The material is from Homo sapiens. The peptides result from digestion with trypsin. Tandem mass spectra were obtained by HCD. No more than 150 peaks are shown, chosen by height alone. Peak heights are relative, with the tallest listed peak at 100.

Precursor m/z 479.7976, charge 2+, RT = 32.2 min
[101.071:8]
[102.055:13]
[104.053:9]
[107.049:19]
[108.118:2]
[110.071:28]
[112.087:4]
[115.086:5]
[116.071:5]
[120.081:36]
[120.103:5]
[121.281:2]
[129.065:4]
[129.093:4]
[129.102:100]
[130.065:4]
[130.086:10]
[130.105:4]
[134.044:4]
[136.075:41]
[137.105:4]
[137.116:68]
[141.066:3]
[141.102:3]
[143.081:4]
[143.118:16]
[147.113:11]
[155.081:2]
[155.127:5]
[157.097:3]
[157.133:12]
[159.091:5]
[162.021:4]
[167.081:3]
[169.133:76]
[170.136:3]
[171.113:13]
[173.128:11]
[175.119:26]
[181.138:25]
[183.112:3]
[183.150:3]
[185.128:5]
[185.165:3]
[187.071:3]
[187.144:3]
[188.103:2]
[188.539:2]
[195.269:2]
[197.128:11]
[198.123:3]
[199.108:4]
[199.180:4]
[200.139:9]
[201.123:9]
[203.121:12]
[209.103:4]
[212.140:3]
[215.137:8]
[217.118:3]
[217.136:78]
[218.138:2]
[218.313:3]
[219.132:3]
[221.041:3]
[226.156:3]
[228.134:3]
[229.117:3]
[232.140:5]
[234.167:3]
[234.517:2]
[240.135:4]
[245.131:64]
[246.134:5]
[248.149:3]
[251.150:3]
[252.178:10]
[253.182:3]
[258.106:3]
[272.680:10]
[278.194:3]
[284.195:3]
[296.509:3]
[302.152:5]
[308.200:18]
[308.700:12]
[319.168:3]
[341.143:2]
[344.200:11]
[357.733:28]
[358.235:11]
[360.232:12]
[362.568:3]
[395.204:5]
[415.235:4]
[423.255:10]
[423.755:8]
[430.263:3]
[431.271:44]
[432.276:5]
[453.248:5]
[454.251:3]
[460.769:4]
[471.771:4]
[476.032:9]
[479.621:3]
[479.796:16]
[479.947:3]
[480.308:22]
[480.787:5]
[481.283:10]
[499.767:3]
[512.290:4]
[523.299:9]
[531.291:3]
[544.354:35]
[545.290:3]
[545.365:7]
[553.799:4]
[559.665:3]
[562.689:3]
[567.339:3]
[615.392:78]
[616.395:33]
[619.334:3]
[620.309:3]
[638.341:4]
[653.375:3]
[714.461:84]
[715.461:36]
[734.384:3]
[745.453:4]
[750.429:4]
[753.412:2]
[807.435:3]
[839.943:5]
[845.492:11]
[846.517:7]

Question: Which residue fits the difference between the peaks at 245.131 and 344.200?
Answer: The observed gap, 99.069, agrees with the residue mass of valine (V), 99.068.

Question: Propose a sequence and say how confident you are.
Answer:
1) LMVALAKGR - high, 99%

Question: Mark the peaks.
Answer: immonium M 104.053 | immonium R-NH3 112.087 | internal VA-CO 143.118 | internal AL-CO 157.133 | internal VA 171.113 | y1+ 175.119 | internal AL 185.128 | internal AK 200.139 | a2+ 217.136 | a2+ M+1 218.138 | y2+ 232.140 | b2+ 245.131 | b2+ M+1 246.134 | y5++ 272.680 | internal VAL 284.195 | internal MVA 302.152 | y6++ 308.200 | y6++ M+1 308.700 | b3+ 344.200 | y7++ 357.733 | y7++ M+1 358.235 | y3+ 360.232 | b4+ 415.235 | y8++ 423.255 | y8++ M+1 423.755 | y4+ 431.271 | y4+ M+1 432.276 | precursor++ 479.796 | y5+ 544.354 | y6+ 615.392 | y6+ M+1 616.395 | y7+ 714.461 | y7+ M+1 715.461 | y8+ 845.492

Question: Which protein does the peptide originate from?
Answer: Annexin A2 (ANXA2, P07355), residues 170 to 178 (shared; other genes: 1).

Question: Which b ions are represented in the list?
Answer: b2, b3 and b4.

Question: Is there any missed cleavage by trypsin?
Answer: 1 found, after K7.

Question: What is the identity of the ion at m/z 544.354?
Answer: The annotation at m/z 544.354 is y5+, which stands for the last 5 residues (LAKGR), charge 1+.